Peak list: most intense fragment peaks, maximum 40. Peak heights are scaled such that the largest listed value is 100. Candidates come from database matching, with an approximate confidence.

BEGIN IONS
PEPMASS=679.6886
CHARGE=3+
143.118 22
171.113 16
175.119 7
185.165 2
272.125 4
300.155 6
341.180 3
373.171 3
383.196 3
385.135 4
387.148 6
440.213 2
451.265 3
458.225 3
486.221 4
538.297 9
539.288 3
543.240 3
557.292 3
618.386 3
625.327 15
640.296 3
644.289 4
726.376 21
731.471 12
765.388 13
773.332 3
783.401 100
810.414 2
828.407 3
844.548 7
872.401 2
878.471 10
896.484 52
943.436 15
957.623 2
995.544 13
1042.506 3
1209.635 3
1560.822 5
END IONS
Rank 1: AVETGVDGVDVVIGTSSYLR
Match confidence: very high, 99%
Other possibilities: none found
Modifications: none
Chemical formula: C88H145N23O32
Intensity explained: 85%
Bonds covered: 14 of 19
Order taken from the database: A1-V2, T4-G5, D7-V9, Y18-L19
Ion assignments: a2+ = 143.118, b2+ = 171.113, y1+ = 175.119, internal GVD = 272.125, b3+ = 300.155, internal TGVD = 373.171, b4-H2O+ = 383.196, internal DGVD = 387.148, b5-H2O+ = 440.213, y3+ = 451.265, b5+ = 458.225, y4+ = 538.297, b6-H2O+ = 539.288, b6+ = 557.292, y5+ = 625.327, y6+ = 726.376, y7-H2O+ = 765.388, y7+ = 783.401, b9+ = 828.407, y8-H2O+ = 878.471, y8+ = 896.484, b10+ = 943.436, y9+ = 995.544, b11+ = 1042.506, y11+ = 1209.635

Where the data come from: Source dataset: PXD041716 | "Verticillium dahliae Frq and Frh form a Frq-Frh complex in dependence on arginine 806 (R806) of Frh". Origin (species): Verticillium dahliae JR2. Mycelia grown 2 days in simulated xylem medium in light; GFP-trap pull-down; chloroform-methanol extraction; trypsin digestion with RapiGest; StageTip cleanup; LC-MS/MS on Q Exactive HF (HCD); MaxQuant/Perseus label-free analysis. Sample conditions: strain: JR2; material: mycelium; medium: simulated xylem medium; time: 2 days; extract: GFP pull-down eluate. The digesting enzyme was trypsin. The measurements were made on Q Exactive HF. Fragments with a clear isotope pattern were recalculated as singly charged ions.